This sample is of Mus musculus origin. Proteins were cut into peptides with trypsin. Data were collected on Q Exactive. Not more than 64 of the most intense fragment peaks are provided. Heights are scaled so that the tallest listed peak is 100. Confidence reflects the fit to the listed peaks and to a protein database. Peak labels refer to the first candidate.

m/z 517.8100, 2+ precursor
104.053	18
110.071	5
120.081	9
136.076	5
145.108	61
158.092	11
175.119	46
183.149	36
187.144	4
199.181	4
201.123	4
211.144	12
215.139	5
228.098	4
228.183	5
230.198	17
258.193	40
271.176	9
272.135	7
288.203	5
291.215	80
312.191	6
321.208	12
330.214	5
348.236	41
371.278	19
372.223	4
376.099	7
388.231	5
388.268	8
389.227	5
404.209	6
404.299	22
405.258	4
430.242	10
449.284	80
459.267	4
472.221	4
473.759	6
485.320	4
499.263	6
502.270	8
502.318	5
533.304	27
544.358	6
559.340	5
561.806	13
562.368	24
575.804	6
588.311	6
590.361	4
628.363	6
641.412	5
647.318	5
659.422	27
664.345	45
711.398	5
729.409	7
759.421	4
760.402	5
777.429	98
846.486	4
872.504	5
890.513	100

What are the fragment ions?
175.119 → y1 +R
288.203 → y2 +L
533.304 → y5 +GST
664.345 → y6 +M
777.429 → y7 +L
258.193 → b1 +[+144.1021]-I
371.278 → b2 +L
502.318 → b3 +M
559.340 → b4 +G
158.092 → y1-NH3
271.176 → y2-NH3
372.223 → y3-NH3
647.318 → y6-NH3
759.421 → y7-H2O
760.402 → y7-NH3
628.363 → b5-H2O
729.409 → b6-H2O
230.198 → a1
104.053 → imm(M)
145.108 → cleaved tag

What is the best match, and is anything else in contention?
[+144.1021]-ILMGSTLR
Probability correct: 0.99

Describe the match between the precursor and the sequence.
The calculated m/z is 517.8111, so the error is -2.1 ppm.